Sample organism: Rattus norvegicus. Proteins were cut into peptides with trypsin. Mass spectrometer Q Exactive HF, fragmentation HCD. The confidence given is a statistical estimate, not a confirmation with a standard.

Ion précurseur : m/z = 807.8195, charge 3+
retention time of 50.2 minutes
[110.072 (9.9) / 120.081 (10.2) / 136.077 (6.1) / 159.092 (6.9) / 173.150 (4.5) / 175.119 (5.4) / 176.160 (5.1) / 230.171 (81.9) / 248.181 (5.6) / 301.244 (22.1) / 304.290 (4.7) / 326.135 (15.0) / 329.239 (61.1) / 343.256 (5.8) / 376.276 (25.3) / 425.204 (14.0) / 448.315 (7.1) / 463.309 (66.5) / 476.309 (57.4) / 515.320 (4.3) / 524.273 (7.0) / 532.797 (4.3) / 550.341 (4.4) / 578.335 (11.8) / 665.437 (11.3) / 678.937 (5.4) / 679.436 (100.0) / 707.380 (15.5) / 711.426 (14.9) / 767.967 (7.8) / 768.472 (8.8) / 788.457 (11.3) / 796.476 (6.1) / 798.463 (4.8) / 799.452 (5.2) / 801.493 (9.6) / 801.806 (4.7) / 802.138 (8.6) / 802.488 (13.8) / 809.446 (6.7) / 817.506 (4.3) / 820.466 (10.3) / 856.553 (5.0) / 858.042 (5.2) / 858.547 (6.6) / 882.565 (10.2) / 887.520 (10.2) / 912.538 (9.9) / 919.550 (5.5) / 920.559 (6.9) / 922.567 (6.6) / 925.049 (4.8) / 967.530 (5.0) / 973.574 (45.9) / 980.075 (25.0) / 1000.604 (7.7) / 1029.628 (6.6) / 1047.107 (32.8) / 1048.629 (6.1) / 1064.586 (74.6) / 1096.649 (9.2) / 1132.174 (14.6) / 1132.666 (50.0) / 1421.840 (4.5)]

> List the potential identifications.
(+229.16)-VFPSQVLK(+229.16)PFLEDSK(+229.16)
Chance of being right: 99%
Lower-ranked matches: none close

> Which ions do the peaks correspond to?
120.081 (immonium F) | 230.171 (cleaved tag) | 301.244 (a1+) | 329.239 (b1+) | 376.276 (y1+) | 448.315 (a2+) | 463.309 (y2+) | 476.309 (b2+) | 532.797 (y7++) | 578.335 (y3+) | 679.436 (b8++) | 707.380 (y4+) | 711.426 (y8++) | 767.967 (y9++) | 768.472 (y9++ M+1) | 788.457 (b5+) | 801.493 (b10++) | 802.138 (precursor-NH3+++) | 817.506 (y10++) | 820.466 (y5+) | 858.042 (b11++) | 858.547 (b11++ M+1) | 882.565 (int PSQVLK(+229.16)) | 887.520 (b6+) | 922.567 (b12++) | 925.049 (y12++) | 967.530 (y6+) | 973.574 (y13++) | 980.075 (b13++) | 1000.604 (b7+) | 1047.107 (y14++) | 1064.586 (y7+) | 1421.840 (y8+)